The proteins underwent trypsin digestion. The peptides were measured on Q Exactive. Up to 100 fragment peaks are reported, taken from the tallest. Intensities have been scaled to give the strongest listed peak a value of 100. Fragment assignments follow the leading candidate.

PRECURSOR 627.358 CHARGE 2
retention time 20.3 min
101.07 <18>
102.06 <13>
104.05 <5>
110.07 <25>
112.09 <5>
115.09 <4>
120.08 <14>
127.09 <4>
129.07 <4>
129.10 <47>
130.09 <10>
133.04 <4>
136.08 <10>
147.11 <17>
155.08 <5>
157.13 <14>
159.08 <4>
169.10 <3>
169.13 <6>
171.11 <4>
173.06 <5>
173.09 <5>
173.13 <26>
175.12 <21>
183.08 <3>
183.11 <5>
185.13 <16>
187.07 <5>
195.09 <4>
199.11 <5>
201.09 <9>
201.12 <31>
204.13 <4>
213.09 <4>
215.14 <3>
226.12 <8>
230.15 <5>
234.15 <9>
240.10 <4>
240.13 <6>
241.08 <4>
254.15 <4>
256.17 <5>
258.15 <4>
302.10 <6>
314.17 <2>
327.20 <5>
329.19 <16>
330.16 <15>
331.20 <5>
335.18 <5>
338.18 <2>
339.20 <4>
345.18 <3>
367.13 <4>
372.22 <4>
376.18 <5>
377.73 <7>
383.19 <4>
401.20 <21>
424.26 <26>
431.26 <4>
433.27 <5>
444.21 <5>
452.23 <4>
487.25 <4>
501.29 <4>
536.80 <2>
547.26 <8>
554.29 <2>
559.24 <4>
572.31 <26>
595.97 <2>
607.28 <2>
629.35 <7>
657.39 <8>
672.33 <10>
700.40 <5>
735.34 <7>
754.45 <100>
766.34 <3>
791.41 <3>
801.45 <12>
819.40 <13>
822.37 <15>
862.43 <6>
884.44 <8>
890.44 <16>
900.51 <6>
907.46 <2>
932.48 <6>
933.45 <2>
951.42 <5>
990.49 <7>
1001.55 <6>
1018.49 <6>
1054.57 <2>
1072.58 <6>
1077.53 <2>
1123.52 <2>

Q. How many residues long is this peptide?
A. A total of 12 residues.

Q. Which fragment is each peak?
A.
* 754.45 = y7
* 129.10 = y1-H2O
* 201.12 = b2
* 173.13 = a2
* 424.26 = internal PPTK
* 401.20 = b4
* 147.11 = y1
* 330.16 = b3
* 102.06 = immonium E
* 130.09 = y1-NH3
* 234.15 = y2
* 657.39 = y6
* 377.73 = y7²⁺
* 331.20 = y3
* 327.20 = internal PTK
* 183.11 = b2-H2O
* 383.19 = b4-H2O
* 314.17 = y3-NH3

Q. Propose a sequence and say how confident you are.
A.
1. SLEAVPPTKPSK (0.99)